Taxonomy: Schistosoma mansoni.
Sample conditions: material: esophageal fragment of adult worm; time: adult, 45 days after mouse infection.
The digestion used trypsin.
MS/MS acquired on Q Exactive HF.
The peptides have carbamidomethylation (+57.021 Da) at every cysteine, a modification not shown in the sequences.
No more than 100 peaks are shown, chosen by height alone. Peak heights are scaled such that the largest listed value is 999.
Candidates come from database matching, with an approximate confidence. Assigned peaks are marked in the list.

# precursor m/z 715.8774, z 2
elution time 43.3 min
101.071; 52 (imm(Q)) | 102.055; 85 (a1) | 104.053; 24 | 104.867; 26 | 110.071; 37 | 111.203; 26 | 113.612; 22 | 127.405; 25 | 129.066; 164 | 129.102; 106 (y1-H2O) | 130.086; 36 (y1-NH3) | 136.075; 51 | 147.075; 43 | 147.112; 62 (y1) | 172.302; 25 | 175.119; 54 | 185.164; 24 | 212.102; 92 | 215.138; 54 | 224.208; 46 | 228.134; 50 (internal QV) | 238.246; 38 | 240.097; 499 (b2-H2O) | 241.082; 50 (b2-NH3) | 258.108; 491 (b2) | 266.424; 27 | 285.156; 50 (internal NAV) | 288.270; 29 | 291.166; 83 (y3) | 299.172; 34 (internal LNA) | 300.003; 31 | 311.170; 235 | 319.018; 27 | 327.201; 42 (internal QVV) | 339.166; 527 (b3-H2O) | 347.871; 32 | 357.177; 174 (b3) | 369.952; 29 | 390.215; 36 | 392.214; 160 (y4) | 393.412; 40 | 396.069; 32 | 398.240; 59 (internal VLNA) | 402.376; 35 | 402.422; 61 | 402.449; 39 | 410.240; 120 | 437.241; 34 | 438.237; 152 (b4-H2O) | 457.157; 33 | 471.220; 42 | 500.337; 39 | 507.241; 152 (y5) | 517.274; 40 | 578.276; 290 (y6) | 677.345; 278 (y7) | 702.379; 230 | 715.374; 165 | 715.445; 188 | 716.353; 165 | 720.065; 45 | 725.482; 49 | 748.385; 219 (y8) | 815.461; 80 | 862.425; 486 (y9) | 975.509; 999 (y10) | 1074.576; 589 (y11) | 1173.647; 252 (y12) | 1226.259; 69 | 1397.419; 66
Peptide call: EQVVLNAVADTSGK
Match confidence: 99%
Modified residues: none | Error: -0.7 ppm | Share of listed intensity explained: 68% | Bond coverage: 11 of 13 | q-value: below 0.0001 | Protein: Valine--tRNA ligase (A0A3Q0KJL0) | Protein's organism: Schistosoma mansoni